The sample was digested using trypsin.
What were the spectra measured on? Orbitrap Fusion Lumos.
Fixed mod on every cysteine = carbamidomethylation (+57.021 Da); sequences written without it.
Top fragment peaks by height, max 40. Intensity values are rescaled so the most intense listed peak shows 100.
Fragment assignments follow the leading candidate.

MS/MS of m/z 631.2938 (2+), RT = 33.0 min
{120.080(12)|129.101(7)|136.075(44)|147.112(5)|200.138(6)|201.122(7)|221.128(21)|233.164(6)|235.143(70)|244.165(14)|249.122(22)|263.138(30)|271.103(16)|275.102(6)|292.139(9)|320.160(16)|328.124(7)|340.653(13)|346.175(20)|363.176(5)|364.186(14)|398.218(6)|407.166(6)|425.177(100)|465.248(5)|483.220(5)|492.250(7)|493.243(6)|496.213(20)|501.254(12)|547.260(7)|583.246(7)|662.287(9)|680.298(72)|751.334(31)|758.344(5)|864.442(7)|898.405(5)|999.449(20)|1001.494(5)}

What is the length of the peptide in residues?
12 residues in total.

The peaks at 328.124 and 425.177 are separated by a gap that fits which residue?
That is a gap of 97.053, so it matches proline (P) (residue mass 97.053).

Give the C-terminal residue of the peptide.
It is aspartate (D).

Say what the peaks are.
| m/z | ion |
|---|---|
| 271.103 | y2 +HD |
| 328.124 | y3 +G |
| 425.177 | y4 +P |
| 496.213 | y5 +A |
| 583.246 | y6 +S |
| 680.298 | y7 +P |
| 340.653 | y7^2 |
| 751.334 | y8 +A |
| 898.405 | y9 +F |
| 999.449 | y10 +T |
| 263.138 | b2 +YV |
| 364.186 | b3 +T |
| 407.166 | y4-18 |
| 662.287 | y7-18 |
| 346.175 | b3-18 |
| 493.243 | b4-18 |
| 235.143 | a2 |
| 201.122 | internal-VT |
| 221.128 | internal-TF-28 |
| 249.122 | internal-TF |
| 292.139 | internal-PGH |
| 320.160 | internal-TFA |
| 363.176 | internal-APGH |
| 547.260 | internal-PSAPGH |
| 120.080 | imm(F) |
| 136.075 | imm(Y) |

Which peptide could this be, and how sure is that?
#1 YVTFAPSAPGHD, 0.99